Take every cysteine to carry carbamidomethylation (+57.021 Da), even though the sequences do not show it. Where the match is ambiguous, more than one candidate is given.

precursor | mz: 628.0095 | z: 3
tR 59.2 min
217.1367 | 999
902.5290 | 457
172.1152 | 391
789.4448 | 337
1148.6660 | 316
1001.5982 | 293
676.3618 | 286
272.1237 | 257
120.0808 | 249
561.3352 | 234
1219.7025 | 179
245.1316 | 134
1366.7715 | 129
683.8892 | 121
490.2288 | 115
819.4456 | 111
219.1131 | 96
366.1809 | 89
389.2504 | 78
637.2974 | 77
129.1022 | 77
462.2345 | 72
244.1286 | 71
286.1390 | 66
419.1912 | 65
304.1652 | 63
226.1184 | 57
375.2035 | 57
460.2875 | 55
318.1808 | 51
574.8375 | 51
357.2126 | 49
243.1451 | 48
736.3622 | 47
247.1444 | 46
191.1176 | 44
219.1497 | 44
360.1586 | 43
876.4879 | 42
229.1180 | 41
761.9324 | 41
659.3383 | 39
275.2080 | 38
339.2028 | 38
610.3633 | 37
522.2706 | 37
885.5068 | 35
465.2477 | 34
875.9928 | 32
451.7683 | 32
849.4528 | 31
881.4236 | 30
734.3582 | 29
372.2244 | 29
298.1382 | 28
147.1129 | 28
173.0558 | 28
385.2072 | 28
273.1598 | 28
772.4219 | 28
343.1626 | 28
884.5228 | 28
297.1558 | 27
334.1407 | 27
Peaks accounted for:
ion	m/z
y1 +K	147.1129
y2 +K	275.2080
y3 +N	389.2504
y4 +A	460.2875
y5 +T	561.3352
y6 +D	676.3618
y7 +L	789.4448
y8 +L	902.5290
y8²⁺	451.7683
y9 +V	1001.5982
y10 +F	1148.6660
y10²⁺	574.8375
y11 +A	1219.7025
y12 +F	1366.7715
y12²⁺	683.8892
y14²⁺ +GV	761.9324
y15²⁺ +D	819.4456
y16²⁺ +L	875.9928
b2 +ML	245.1316
b3 +D	360.1586
b7	734.3582
b8 +F	881.4236
y1-H2O	129.1022
y3-NH3	372.2244
y6-NH3	659.3383
y7-NH3	772.4219
y8-H2O	884.5228
y8-NH3	885.5068
a2	217.1367
int(DG)	173.0558
int(FA-CO)	191.1176
int(FA)	219.1131
int(VF-CO)	219.1497
int(LD)	229.1180
int(NK)	243.1451
int(VF)	247.1444
int(DGV)	272.1237
int(LDG)	286.1390
int(GVF)	304.1652
int(VFA)	318.1808
int(FAF)	366.1809
int(GVFA)	375.2035
int(LDGV)	385.2072
int(DGVF)	419.1912
int(VFAF)	465.2477
imm F	120.0808
y16²⁺+i	876.4879
Sequence: MLDGVFAFVLLDTANKK
Estimated confidence: high
Other possibilities: none in contention
Modifications: none
Molecular formula: C87H140N20O24S
Theoretical neutral mass: 1881.0070 Da
Precursor error: -0.2 ppm
Share of listed intensity explained: 83%
Bond coverage: 15 of 16
From protein: Asparagine synthetase [glutamine-hydrolyzing] (ASNS, P08243)
Species: Homo sapiens
Measured neutral mass: 1881.007 Da
Residues whose order the peaks leave open: G4-V5

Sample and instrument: The biological material was derived from Homo sapiens. Frag. method: HCD.